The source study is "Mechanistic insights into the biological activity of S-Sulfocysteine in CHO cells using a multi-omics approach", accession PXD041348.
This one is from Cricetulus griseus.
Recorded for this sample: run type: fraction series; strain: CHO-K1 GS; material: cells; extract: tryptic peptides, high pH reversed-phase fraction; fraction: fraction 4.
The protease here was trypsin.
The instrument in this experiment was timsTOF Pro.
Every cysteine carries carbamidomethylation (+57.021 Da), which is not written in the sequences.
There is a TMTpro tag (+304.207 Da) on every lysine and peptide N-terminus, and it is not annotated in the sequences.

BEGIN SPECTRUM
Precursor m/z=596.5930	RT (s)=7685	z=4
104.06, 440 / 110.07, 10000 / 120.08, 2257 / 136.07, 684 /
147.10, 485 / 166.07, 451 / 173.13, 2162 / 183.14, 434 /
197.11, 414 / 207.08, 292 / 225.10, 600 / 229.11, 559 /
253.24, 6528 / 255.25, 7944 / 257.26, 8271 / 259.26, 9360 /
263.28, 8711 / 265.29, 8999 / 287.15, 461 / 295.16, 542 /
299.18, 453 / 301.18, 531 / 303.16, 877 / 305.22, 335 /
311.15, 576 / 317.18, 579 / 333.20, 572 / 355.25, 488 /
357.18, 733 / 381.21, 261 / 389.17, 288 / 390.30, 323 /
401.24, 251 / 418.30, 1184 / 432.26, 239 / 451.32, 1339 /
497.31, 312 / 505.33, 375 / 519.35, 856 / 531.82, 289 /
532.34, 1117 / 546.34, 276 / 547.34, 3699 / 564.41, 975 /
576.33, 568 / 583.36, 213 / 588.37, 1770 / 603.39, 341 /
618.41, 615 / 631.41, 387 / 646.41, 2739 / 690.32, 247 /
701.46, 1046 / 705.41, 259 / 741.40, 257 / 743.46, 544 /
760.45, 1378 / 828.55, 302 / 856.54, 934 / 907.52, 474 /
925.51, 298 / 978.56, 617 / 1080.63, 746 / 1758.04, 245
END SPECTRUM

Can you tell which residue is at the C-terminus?
The residue is lysine (K).

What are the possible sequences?
IEVPLHSLMEQTHLK (confident)

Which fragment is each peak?
110.07: imm H, 305.22: whole tag, 390.30: a1, 418.30: b1, 451.32: y1, 519.35: a2, 531.82: b7-H2O^2, 547.34: b2, 564.41: y2, 588.37: b8-H2O^2, 618.41: a3, 646.41: b3, 701.46: y3, 743.46: b4, 828.55: a5, 856.54: b5, 1080.63: b7

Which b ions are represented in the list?
b1, b2, b3, b4, b5 and b7.

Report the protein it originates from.
Heat shock protein 105 kDa (HSPH1, Q60446), residues 317 to 331 (not unique: other genes encoding it, 1).